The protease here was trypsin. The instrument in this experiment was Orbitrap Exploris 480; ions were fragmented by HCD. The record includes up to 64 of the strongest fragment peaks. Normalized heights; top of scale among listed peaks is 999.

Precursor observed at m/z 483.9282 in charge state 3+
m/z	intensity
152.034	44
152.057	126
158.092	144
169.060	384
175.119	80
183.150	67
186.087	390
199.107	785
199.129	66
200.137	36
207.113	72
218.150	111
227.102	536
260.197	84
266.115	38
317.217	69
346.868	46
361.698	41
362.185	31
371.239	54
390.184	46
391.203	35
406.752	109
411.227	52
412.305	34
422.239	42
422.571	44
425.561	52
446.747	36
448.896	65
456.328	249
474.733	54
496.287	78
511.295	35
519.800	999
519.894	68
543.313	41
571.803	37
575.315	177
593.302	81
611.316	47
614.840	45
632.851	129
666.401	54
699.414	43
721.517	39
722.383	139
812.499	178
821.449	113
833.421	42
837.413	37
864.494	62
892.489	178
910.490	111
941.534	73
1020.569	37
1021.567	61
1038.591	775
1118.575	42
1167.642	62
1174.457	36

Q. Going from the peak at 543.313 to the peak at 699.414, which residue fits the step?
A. That is a gap of 156.101, so it matches arginine (R) (residue mass 156.101).

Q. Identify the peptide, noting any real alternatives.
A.
1) ANPEPEIRPEVAK 0.99

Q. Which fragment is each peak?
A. y2 (218.150), y3 (317.217), y5 (543.313), y6 (699.414), y7 (812.499), y7(2+) (406.752), y8 (941.534), y9 (1038.591), y9(2+) (519.800), y10 (1167.642), y11(2+) (632.851), b2 (186.087), y9-NH3 (1021.567), y10-H2O(2+) (575.315), b2-NH3 (169.060), b3-NH3 (266.115), a2 (158.092), int. PE-CO (199.107), int. PE (227.102), int. PEIR (496.287), int. PEPEIR (722.383)

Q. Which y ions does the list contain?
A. y2, y3, y5, y6, y7, y8, y9, y10 and y11.

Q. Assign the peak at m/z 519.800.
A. The peak at m/z 519.800 comes from y9(2+), that is, the last 9 residues (PEIRPEVAK), charge 2+.

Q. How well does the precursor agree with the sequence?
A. Computed m/z 483.9281, giving +0.3 ppm error.

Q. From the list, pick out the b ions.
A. b2.